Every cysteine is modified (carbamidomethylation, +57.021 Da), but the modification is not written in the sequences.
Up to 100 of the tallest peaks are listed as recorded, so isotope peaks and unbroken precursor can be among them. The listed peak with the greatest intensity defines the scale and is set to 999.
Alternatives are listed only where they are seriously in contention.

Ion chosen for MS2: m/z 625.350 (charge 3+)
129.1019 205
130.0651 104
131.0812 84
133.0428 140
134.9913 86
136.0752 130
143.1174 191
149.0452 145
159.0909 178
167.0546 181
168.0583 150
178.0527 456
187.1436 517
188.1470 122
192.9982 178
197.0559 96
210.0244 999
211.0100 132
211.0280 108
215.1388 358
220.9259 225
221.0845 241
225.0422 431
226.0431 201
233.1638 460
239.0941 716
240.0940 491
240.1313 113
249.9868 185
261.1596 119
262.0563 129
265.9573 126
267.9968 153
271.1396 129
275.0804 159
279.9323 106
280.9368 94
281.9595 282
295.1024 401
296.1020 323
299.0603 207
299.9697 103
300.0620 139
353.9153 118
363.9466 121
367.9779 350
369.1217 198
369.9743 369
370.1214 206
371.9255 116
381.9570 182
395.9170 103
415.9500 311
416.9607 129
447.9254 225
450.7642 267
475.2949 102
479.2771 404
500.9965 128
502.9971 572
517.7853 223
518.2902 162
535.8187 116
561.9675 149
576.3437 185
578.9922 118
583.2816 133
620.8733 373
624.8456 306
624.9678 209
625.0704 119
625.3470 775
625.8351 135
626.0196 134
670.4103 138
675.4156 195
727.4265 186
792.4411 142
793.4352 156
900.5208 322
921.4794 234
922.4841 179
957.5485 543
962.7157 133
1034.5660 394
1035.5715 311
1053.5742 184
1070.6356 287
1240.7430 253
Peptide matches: {"LFCNVGLLGPQVTTKAR": "near certain, 99%"}
Modifications: only the fixed ones; Calculated monoisotopic mass: 1873.0244 Da; Explained intensity: 25%; Bonds covered: 10 of 16; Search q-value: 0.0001
Fragment annotation: 475.2949 (y4); 576.3437 (y5); 675.4156 (y6); 900.5208 (y8); 450.7642 (y8++); 957.5485 (y9); 479.2771 (y9++); 1070.6356 (y10); 535.8187 (y10++); 1240.7430 (y12); 620.8733 (y12++); 670.4103 (y13++); 727.4265 (y14++); 261.1596 (b2); 1053.5742 (b10-H2O); 233.1638 (a2); 625.3470 (prec+++); 271.1396 (internal NVG); 133.0428 (immonium C(cam))

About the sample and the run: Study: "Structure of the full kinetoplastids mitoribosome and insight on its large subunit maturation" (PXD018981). Species in the dataset: Leishmania tarentolae and Trypanosoma cruzi cruzi. The digestion used trypsin. Note that the instrument was Q Exactive.